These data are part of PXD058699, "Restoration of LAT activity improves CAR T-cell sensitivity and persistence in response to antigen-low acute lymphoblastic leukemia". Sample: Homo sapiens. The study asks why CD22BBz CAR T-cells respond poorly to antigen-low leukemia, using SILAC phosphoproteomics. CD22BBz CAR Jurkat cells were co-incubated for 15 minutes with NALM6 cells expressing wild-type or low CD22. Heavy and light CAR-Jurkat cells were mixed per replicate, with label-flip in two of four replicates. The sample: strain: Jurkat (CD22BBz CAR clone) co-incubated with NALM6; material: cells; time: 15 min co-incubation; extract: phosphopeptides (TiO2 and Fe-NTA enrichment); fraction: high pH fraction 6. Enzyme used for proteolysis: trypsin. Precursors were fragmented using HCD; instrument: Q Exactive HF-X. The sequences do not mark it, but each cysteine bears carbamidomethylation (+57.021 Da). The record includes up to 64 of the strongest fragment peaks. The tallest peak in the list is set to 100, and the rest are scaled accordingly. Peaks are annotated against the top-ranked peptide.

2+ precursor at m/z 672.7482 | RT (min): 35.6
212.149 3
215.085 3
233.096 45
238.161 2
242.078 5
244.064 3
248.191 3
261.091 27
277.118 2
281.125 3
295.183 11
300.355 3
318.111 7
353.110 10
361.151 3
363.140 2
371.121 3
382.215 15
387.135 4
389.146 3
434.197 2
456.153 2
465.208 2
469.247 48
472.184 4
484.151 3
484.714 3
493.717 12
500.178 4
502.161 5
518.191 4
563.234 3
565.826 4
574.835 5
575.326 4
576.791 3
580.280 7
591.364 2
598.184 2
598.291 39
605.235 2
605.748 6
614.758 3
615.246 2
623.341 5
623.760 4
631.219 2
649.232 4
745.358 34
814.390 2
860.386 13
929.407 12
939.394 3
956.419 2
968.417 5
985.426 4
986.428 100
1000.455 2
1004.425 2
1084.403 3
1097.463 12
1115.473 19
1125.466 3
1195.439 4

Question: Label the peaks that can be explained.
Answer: y2 at 238.161 | y3 at 295.183 | y4 at 382.215 | y5 at 469.247 | y6 at 598.291 | y7 at 745.358 | y8 at 860.386 | y10 at 1084.403 | b2 at 261.091 | b3 at 318.111 | y6-18 at 580.280 | y9-98 at 929.407 | y9-98^2 at 465.208 | y10-98 at 986.428 | y10-98^2 at 493.717 | y11-98 at 1115.473 | y11-18 at 1195.439 | b4-98 at 387.135 | b5-98 at 502.161 | b6-98 at 649.232 | a2 at 233.096 | p-98^2 at 623.760 | int. FE at 277.118

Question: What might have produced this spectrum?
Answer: MEGS[Phospho]DFESSGGR[Label:13C(6)] [firm, 99%]

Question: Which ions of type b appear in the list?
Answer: b2 and b3.

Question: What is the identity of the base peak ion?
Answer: The signal at m/z 986.428 corresponds to y10-98, namely the last 10 residues (GSDFESSGGR), charge 1+ after loss of phosphoric acid.

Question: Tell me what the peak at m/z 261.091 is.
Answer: The ion observed at m/z 261.091 is b2. It represents the first 2 residues (ME), charge 1+.